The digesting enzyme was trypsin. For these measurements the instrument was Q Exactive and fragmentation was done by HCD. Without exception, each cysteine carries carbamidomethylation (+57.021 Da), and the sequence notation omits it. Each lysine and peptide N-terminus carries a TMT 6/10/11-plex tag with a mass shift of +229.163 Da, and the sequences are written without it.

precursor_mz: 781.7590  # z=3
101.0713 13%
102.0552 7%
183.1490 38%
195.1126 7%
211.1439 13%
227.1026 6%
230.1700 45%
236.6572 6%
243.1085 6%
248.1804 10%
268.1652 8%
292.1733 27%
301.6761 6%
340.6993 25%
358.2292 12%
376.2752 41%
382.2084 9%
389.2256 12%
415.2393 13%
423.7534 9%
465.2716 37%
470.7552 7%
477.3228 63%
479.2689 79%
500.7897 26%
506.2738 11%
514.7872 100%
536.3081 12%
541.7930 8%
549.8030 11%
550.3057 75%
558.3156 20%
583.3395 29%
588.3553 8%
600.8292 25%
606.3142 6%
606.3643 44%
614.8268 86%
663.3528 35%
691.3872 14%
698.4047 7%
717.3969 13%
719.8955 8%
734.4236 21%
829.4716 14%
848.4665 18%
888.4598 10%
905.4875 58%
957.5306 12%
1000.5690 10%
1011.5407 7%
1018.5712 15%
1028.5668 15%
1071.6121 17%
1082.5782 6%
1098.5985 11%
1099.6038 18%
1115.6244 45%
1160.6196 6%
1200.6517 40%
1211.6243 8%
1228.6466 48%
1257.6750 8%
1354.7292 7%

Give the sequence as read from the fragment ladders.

Precursor record: m/z 781.7590 | charge 3+ | neutral mass 2342.255 Da.

From a start of water plus a proton (19.018), the y ions read from the C-terminal end:
y1 376.2752: +357.2574 = K(+229.16)
y2 477.3228: +101.0476 = T
y3 606.3643: +129.0415 = E
y4 734.4236: +128.0593 = Q
y5 848.4665: +114.0429 = N
y6 905.4875: +57.0210 = G
y7 1018.5712: +113.0837 = L/I
y8 1115.6244: +97.0532 = P
Whole peptide (MH+) minus the last y ion: 1227.64 = an unresolved gap

Take a proton (1.007) as the start and read the b series from the N-terminus:
b 829.4716: +828.4643 = an unresolved gap
b 957.5306: +128.0590 = Q
b 1028.5668: +71.0362 = A
b 1099.6038: +71.0370 = A
b 1228.6466: +129.0428 = E

What the steps support is <828.4643>QAAEPLGNQETK; they leave the rest open. L = Leu or Ile.

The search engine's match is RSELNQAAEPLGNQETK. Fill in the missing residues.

828.4643 Da is (+229.16)-RSELN, whose residues add up to 828.466.
The peptide's calculated mass is 2342.260 Da.

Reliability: almost certain
What each peak is:
376.2752,y1 +K
477.3228,y2 +T
606.3643,y3 +E
734.4236,y4 +Q
848.4665,y5 +N
905.4875,y6 +G
1018.5712,y7 +L
1115.6244,y8 +P
558.3156,y8++
301.6761,b3++ +RSE
829.4716,b5 +LN
415.2393,b5++
957.5306,b6 +Q
479.2689,b6++
1028.5668,b7 +A
514.7872,b7++
1099.6038,b8 +A
550.3057,b8++
1228.6466,b9 +E
614.8268,b9++
663.3528,b10++ +P
719.8955,b11++ +L
588.3553,y3-H2O
717.3969,y4-NH3
888.4598,y6-NH3
1000.5690,y7-H2O
1098.5985,y8-NH3
549.8030,y8-NH3++
698.4047,b4-NH3
470.7552,b6-NH3++
1011.5407,b7-NH3
506.2738,b7-NH3++
1082.5782,b8-NH3
541.7930,b8-NH3++
1211.6243,b9-NH3
606.3142,b9-NH3++
1071.6121,a8
1200.6517,a9
183.1490,int(PL-CO)
211.1439,int(PL)
227.1026,int(EP)
243.1085,int(NQ)
268.1652,int(PLG)
382.2084,int(PLGN)
101.0713,imm(Q)
102.0552,imm(E)
230.1700,cleaved tag